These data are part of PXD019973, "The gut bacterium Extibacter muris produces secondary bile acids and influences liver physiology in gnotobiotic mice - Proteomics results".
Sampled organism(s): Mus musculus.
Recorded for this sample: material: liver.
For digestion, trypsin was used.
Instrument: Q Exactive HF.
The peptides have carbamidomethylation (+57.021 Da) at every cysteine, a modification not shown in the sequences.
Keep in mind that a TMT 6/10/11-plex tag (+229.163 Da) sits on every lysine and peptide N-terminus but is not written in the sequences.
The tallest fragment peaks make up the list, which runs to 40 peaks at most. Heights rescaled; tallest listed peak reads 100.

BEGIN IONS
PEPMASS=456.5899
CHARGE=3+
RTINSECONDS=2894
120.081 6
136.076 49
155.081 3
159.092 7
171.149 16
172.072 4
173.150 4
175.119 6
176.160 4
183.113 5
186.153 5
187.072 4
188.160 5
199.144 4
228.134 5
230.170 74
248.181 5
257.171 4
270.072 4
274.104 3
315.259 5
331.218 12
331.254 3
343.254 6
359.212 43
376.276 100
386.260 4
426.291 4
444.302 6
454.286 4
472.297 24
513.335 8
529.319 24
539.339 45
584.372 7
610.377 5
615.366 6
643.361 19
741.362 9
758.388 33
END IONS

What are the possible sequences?
ELGNDAYK
ID confidence: 99%

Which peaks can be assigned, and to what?
136.08 immonium Y | 172.07 int GN | 187.07 int DA | 230.17 tag ion | 331.22 a1 | 359.21 b1 | 376.28 y1 | 444.30 a2 | 454.29 b2-H2O | 472.30 b2 | 529.32 b3 | 539.34 y2 | 610.38 y3 | 615.37 a4 | 643.36 b4 | 741.36 b5-NH3 | 758.39 b5

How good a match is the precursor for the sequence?
Error -1.4 ppm vs. calculated m/z 456.5906.

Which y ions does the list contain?
y1, y2 and y3.